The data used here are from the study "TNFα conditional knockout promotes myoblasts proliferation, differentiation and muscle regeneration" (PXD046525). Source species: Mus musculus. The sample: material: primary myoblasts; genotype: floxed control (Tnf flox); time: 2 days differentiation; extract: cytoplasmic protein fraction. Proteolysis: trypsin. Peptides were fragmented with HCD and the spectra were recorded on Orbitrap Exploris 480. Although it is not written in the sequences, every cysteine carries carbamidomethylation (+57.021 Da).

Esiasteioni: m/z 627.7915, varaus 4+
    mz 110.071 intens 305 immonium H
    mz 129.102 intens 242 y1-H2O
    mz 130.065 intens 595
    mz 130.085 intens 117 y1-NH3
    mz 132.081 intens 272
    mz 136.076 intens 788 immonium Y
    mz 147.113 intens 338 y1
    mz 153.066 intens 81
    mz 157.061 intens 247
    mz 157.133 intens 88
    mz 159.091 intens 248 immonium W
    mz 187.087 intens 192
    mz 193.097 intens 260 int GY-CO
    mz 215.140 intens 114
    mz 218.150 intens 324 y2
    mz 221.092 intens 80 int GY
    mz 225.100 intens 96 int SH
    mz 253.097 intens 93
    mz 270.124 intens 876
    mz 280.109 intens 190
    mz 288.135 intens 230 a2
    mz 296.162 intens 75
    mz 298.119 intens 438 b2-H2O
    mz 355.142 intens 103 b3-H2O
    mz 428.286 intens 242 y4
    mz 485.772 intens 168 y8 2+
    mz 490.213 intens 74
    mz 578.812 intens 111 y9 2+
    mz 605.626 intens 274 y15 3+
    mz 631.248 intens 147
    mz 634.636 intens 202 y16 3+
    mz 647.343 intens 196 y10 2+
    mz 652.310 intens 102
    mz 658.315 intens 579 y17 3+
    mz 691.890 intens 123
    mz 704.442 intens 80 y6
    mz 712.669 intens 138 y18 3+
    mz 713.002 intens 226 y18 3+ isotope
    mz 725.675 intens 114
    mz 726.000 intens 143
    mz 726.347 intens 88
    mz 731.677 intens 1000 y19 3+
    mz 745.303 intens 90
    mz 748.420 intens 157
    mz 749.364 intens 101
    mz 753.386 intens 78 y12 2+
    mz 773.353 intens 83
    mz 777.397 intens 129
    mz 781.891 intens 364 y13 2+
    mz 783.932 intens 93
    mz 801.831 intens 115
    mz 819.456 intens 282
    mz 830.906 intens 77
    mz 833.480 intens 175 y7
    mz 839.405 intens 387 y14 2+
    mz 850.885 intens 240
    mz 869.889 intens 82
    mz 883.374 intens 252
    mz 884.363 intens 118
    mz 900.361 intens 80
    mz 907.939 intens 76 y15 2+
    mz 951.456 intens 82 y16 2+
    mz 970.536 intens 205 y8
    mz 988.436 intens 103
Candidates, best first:
1. EWGYASHN[+0.9840]GPDHWHELYPIAK [99%]
Modifications: deamidation on N8
Calculated mass: 2507.1295 Da
Precursor mass error: +3.0 ppm
Cleavages seen: 16 of 20
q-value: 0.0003
From protein: Carbonic anhydrase 3 (Ca3, P16015)
Organism: Mus musculus